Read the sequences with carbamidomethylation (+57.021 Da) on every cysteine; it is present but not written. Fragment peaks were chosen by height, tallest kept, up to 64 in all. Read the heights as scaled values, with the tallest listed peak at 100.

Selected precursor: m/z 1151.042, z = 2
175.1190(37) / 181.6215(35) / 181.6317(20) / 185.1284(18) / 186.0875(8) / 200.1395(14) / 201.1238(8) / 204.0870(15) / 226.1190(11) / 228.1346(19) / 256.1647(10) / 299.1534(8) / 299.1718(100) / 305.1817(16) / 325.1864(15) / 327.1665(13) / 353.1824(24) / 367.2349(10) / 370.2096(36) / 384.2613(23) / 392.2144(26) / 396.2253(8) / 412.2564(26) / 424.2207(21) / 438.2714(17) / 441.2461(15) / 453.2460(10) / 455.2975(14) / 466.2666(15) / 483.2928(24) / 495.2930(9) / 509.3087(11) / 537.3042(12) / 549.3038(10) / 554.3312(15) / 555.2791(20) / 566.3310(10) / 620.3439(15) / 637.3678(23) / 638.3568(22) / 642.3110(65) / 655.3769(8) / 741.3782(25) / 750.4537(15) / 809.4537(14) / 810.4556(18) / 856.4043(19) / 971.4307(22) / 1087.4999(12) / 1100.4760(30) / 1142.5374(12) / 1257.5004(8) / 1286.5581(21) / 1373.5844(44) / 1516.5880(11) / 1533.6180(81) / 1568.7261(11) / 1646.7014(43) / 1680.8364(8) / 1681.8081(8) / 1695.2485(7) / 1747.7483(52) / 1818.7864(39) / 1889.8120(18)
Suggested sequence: LANLAATICSWEDDVSYSSAK
Match confidence: 0.99
Backbone bonds with an ion: 17 of 20
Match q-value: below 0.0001
What each peak is: 185.1284 -> b2; 186.0875 -> internal-AN; 200.1395 -> y2-H2O; 201.1238 -> y2-NH3; 228.1346 -> internal-NL; 256.1647 -> internal-LAA; 299.1718 -> b3; 305.1817 -> y3; 370.2096 -> internal-ANLA; 384.2613 -> a4; 392.2144 -> y4; 412.2564 -> b4; 455.2975 -> a5; 466.2666 -> b5-NH3; 483.2928 -> b5; 537.3042 -> b6-NH3; 554.3312 -> b6; 555.2791 -> y5; 637.3678 -> b7-H2O; 638.3568 -> b7-NH3; 642.3110 -> y6; 655.3769 -> b7; 741.3782 -> y7; 750.4537 -> b8-H2O; 856.4043 -> y8; 971.4307 -> y9; 1100.4760 -> y10; 1286.5581 -> y11; 1373.5844 -> y12; 1516.5880 -> y13-NH3; 1533.6180 -> y13; 1646.7014 -> y14; 1747.7483 -> y15; 1818.7864 -> y16; 1889.8120 -> y17

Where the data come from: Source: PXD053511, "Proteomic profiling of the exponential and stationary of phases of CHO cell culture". Organism of origin: Cricetulus griseus. Digestion of the proteins employed trypsin. The instrument in this experiment was Orbitrap Eclipse; ions were fragmented by HCD.